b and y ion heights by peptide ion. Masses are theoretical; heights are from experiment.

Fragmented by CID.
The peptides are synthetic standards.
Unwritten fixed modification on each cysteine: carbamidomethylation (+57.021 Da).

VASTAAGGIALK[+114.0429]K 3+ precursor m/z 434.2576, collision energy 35
(147.113,4) <y1>
(171.113,15) <b2>
(251.671,3) <y3^2>
(258.145,4) <b3>
(287.190,21) <y4^2>
(343.732,6) <y5^2>
(359.193,5) <b4>
(372.242,20) <y6^2>
(389.251,21) <y2>
(400.753,12) <y7^2>
(471.790,16) <y9^2>
(501.267,6) <b6>
(502.335,32) <y3>
(522.314,9) <y10^2>
(558.288,4) <b7>
(565.830,100) <y11^2>
(573.372,48) <y4>
(577.830,5) <b12^2>
(601.349,33) <y12^2>
(615.310,12) <b8>
(686.456,2) <y5>
(728.394,7) <b9>
(743.477,2) <y6>
(799.431,3) <b10>
(800.499,4) <y7>

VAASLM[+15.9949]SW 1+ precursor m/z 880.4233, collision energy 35
(292.129,6) <y2>
(329.182,7) <b4>
(439.165,90) <y3>
(442.266,30) <b5>
(552.249,31) <y4>
(589.301,89) <b6>
(639.281,57) <y5>
(676.333,82) <b7>
(710.318,100) <y6>
(781.355,11) <y7>

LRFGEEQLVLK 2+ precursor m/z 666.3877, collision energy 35
(260.197,27) <y2>
(270.192,7) <b2>
(359.265,9) <y3>
(366.687,1) <b6^2>
(417.261,2) <b3>
(430.717,11) <b7^2>
(458.261,5) <y8^2>
(472.349,5) <y4>
(474.282,1) <b4>
(487.259,34) <b8^2>
(536.793,15) <b9^2>
(593.335,4) <b10^2>
(600.408,12) <y5>
(603.325,20) <b5>
(609.846,5) <y10^2>
(729.451,11) <y6>
(732.367,17) <b6>
(860.426,24) <b7>
(915.515,4) <y8>
(973.510,47) <b8>
(1062.583,17) <y9>
(1072.579,100) <b9>
(1185.663,55) <b10>

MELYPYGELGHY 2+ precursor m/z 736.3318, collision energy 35
(261.090,29) <b2>
(319.140,1) <y2>
(374.174,68) <b3>
(376.162,3) <y3>
(468.217,12) <y8^2>
(489.246,6) <y4>
(537.238,40) <b4>
(549.748,5) <y9^2>
(606.290,5) <y10^2>
(618.288,2) <y5>
(634.291,2) <b5>
(645.795,5) <b11^2>
(670.812,1) <y11^2>
(675.310,11) <y6>
(797.354,4) <b6>
(838.373,6) <y7>
(854.375,1) <b7>
(935.426,100) <y8>
(983.418,5) <b8>
(1096.502,3) <b9>
(1098.489,43) <y9>
(1211.573,25) <y10>
(1340.616,2) <y11>

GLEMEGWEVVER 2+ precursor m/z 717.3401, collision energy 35
(300.155,9) <b3>
(304.162,17) <y2>
(403.230,34) <y3>
(431.196,6) <b4>
(502.298,30) <y4>
(560.238,24) <b5>
(567.766,7) <y9^2>
(617.260,13) <b6>
(631.341,50) <y5>
(632.287,26) <y10^2>
(688.829,4) <y11^2>
(803.339,22) <b7>
(817.420,27) <y6>
(874.442,100) <y7>
(932.382,16) <b8>
(1003.484,43) <y8>
(1031.450,28) <b9>
(1130.519,22) <b10>
(1134.525,29) <y9>
(1259.561,9) <b11>
(1263.567,4) <y10>